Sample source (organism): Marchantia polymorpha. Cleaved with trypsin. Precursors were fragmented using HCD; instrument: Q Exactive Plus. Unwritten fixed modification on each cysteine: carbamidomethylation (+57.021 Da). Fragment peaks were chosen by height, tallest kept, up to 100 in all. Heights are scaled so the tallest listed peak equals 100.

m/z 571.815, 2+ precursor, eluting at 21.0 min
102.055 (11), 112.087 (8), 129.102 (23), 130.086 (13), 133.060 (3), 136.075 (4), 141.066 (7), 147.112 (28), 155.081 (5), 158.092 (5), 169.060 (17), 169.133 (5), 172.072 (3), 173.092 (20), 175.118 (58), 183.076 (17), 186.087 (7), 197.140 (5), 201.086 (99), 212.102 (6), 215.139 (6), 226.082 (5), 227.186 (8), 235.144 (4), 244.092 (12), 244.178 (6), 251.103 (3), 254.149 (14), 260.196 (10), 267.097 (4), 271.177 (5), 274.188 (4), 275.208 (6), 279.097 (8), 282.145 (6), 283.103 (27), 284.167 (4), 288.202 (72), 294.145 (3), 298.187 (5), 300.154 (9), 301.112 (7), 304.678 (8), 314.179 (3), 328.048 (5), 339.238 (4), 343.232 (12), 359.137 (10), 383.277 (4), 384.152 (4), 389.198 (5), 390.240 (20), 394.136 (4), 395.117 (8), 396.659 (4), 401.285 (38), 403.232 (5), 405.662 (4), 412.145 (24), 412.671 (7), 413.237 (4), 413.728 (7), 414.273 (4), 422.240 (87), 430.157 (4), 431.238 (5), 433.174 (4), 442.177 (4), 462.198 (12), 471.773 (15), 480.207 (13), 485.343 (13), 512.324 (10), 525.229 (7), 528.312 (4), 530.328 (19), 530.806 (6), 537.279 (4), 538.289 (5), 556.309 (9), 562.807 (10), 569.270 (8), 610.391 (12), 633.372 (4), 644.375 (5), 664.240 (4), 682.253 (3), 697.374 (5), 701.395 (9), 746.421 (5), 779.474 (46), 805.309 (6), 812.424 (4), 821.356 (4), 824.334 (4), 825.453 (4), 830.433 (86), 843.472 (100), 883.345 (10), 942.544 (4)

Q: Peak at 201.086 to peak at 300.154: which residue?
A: Gap 99.068: valine (V), residue mass 99.068.

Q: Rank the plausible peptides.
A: EAVPNM[+15.9949]PIKK 99%

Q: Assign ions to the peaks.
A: 147.112 y1 | 275.208 y2 | 485.343 y4 | 746.421 y6 | 843.472 y7 | 422.240 y7^2 | 942.544 y8 | 471.773 y8^2 | 201.086 b2 | 300.154 b3 | 129.102 y1-18 | 130.086 y1-17 | 779.474 y7-64 | 390.240 y7-64^2 | 413.728 y7-17^2 | 183.076 b2-18 | 282.145 b3-18 | 102.055 a1 | 173.092 a2 | 562.807 precursor-18^2 | 339.238 internal PIK | 359.137 internal PNM[+15.9949] | 569.270 internal PNM[+15.9949]PI

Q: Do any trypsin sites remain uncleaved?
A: 1 missed: after K9.